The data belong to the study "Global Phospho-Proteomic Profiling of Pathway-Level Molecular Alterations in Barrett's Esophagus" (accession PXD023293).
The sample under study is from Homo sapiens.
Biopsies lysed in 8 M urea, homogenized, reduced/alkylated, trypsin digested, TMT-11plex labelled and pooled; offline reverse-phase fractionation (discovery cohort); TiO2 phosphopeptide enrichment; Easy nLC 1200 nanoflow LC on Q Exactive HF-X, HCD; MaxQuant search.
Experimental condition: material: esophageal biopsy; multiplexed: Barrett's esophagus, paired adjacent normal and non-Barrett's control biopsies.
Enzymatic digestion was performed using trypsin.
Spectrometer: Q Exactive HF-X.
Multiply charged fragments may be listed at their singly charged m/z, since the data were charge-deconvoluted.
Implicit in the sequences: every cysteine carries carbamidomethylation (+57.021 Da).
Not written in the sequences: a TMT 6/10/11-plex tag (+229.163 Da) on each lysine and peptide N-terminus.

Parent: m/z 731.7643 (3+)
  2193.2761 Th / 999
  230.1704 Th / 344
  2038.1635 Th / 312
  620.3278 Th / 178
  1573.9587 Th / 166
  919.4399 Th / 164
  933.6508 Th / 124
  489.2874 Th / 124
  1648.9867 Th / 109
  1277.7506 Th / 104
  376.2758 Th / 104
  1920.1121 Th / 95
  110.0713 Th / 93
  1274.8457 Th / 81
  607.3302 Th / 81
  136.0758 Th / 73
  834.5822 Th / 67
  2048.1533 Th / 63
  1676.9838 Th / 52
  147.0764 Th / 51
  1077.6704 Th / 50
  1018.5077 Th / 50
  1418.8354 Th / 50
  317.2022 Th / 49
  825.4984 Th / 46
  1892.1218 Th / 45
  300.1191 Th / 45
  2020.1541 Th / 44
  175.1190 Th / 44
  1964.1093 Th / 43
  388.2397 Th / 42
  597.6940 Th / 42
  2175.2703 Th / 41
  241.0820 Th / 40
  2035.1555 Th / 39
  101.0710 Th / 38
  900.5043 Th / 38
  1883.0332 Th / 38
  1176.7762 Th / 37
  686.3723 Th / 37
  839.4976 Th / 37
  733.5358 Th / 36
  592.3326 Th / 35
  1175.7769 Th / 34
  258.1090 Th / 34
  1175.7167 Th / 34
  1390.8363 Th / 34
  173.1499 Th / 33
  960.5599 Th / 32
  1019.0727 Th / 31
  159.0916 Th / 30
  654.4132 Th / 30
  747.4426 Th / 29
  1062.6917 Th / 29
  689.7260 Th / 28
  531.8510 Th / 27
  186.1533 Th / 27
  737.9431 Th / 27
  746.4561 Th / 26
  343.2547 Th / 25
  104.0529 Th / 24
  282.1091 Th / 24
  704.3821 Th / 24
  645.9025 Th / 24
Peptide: SATMPSDVLEVTKK - 99%
PTMs: only the fixed ones | Theoretical neutral mass: 2192.2695 Da | Precursor mass error: +0.7 ppm | Matched intensity: 57% | Bond coverage: 11 of 13 | Source protein: Eukaryotic initiation factor 4A-I (EIF4A1, P60842) | Position in protein: 213-226 | Neutral mass: 2192.271 Da | Order taken from the database: P5-D7
Assignments:
m/z 2193.28: parent
m/z 230.17: intact tag
m/z 620.33: b4
m/z 1573.96: y10
m/z 919.44: b7
m/z 933.65: y4
m/z 489.29: b3
m/z 376.28: y1
m/z 1274.85: y7
m/z 834.58: y3
m/z 1018.51: b8
m/z 317.20: b1
m/z 300.12: int(PSD)
m/z 388.24: b2
m/z 900.50: b13-H2O 2+
m/z 1176.78: y6 isotope
m/z 733.54: y2
m/z 592.33: a4
m/z 1175.78: y6
m/z 1062.69: y5
m/z 531.85: y5 2+
m/z 104.05: immonium M
m/z 282.11: int(PSD-H2O)